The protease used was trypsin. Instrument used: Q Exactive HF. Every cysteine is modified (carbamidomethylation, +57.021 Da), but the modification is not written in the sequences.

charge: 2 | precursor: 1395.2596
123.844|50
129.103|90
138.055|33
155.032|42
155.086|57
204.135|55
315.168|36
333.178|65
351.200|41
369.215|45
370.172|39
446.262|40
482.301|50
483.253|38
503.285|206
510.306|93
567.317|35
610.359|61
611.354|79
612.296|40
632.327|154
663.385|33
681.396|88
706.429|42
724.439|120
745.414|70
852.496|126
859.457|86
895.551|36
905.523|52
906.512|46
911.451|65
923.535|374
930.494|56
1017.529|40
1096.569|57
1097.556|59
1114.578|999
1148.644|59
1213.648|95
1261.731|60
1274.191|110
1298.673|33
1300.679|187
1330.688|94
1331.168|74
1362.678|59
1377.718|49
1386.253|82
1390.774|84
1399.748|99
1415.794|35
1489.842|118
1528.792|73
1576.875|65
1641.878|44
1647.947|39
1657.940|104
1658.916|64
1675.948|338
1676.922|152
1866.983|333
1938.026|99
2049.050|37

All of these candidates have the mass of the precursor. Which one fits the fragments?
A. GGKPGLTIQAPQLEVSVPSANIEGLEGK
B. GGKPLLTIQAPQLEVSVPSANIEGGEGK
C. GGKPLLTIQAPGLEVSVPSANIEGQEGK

Answer: A, GGKPGLTIQAPQLEVSVPSANIEGLEGK. Matched b and y ions by option: 29 for A, 3 for B and 3 for C.

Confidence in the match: 99%
Annotation: 1114.58 = y11; 923.54 = b10; 1675.95 = b17; 1866.98 = y18; 503.29 = y5; 1300.68 = y13; 632.33 = y6; 852.50 = b9; 724.44 = b8; 1489.84 = b15; 1274.19 = y25^2; 1657.94 = b17-H2O; 1938.03 = y19; 1399.75 = y14; 1213.65 = y12; 510.31 = b6; 129.10 = y1-H2O; 859.46 = y8; 1390.77 = b14; 1386.25 = precursor-H2O^2; 611.35 = b7; 1528.79 = y15; 745.41 = y7; 1576.88 = b16; 333.18 = y3; 1658.92 = b17-NH3; 610.36 = int PGLTIQ; 1261.73 = b13; 1148.64 = b12; 1097.56 = y11-NH3; 1096.57 = y11-H2O; 930.49 = y9; 204.14 = y2; 905.52 = b10-H2O; 482.30 = int PGLTI; 906.51 = b10-NH3; 369.22 = int PGLT; 1641.88 = y16; 706.43 = b8-H2O; 1017.53 = y10; 446.26 = y4; 370.17 = int PSAN; 1647.95 = a17; 2049.05 = y20-NH3; 315.17 = y3-H2O; 567.32 = int PQLEV